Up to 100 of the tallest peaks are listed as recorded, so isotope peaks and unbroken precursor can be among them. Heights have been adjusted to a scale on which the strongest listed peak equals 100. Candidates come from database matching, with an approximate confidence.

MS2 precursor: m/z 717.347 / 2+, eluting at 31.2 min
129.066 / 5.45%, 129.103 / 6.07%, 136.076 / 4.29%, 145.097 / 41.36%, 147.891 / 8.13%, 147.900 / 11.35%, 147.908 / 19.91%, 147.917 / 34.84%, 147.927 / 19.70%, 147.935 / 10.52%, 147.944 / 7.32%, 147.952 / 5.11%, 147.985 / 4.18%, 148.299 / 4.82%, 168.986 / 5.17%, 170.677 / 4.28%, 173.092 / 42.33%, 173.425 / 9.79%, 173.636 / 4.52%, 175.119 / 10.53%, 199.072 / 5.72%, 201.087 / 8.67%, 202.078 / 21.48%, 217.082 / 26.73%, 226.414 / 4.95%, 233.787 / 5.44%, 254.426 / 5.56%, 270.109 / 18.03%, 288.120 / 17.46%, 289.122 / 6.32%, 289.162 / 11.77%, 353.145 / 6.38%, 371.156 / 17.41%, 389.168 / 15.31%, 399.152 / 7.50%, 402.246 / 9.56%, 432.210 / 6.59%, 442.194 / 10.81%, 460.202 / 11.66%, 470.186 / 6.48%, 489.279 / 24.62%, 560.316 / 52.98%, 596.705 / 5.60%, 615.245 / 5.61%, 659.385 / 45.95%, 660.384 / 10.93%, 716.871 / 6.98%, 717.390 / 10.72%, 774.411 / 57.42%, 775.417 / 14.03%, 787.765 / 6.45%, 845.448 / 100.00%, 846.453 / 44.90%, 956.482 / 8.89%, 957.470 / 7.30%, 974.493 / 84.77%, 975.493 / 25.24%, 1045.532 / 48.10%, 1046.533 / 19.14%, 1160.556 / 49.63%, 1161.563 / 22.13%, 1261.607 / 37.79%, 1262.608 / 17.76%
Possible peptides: {"TATDAEADVASLNR": 0.99}
Modifications: none; Explained intensity: 78%; Bond coverage: 12 of 13; Organism: Salmo salar; Observed mass: 1432.679 Da; Residues whose order the peaks leave open: T1-A2
Identified fragments: 845.448 -> y8, 974.493 -> y9, 774.411 -> y7, 560.316 -> y5, 1160.556 -> y11, 1045.532 -> y10, 659.385 -> y6, 846.453 -> y8 iso1, 173.092 -> b2, 145.097 -> a2, 1261.607 -> y12, 217.082 -> internal TD, 975.493 -> y9 iso1, 489.279 -> y4, 1161.563 -> y11 iso1, 1046.533 -> y10 iso1, 270.109 -> internal ATD-H2O, 1262.608 -> y12 iso1, 288.120 -> internal ATD, 371.156 -> b4-H2O, 389.168 -> b4, 775.417 -> y7 iso1, 289.162 -> y2, 460.202 -> b5, 660.384 -> y6 iso1, 442.194 -> b5-H2O, 175.119 -> y1, 402.246 -> y3, 956.482 -> y9-H2O, 201.087 -> internal AE, 957.470 -> y9-NH3, 432.210 -> a5, 289.122 -> internal ATD iso1, 199.072 -> internal TD-H2O

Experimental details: The peptides result from digestion with trypsin. The spectra come from Orbitrap Fusion, and fragmentation was by HCD.